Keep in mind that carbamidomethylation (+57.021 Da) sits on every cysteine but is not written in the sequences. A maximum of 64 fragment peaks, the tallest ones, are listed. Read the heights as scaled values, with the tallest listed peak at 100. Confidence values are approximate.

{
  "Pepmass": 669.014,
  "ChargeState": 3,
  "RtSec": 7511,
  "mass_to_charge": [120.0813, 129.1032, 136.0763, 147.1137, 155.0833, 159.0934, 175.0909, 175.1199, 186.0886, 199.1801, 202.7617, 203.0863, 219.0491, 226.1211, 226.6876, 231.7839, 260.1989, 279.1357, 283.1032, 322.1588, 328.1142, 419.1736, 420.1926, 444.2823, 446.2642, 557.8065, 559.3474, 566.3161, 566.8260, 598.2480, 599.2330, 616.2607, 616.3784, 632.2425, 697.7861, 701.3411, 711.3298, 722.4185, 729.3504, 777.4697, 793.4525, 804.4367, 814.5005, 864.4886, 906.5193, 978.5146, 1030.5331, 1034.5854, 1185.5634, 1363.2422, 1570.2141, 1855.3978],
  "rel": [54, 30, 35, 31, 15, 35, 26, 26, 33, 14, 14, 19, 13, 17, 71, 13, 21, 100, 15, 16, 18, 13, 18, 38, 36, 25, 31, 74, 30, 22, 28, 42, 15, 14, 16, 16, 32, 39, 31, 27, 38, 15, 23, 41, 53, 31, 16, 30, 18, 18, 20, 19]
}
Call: QESAEAILGQNAAYLGELK 99%
Backbone bonds with an ion: 9 of 18; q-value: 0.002; Source protein: Replication protein A 70 kDa DNA-binding subunit (RPA1, P27694); Neutral mass: 2004.020 Da
Peak labels: 129.1032 [y(1)-H2O]; 136.0763 [imm. Y]; 147.1137 [y(1)]; 260.1989 [y(2)]; 328.1142 [b(3)-NH3]; 420.1926 [int. NAAY]; 446.2642 [y(4)]; 559.3474 [y(5)]; 598.2480 [b(6)-H2O]; 599.2330 [b(6)-NH3]; 616.2607 [b(6)]; 711.3298 [b(7)-H2O]; 722.4185 [y(6)]; 729.3504 [b(7)]; 793.4525 [y(7)]; 864.4886 [y(8)]

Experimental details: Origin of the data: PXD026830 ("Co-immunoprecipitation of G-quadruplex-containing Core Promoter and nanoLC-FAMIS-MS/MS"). Sample organism: Homo sapiens. The peptides come from proteins digested with trypsin. Mass spectrometer Orbitrap Exploris 480, fragmentation HCD.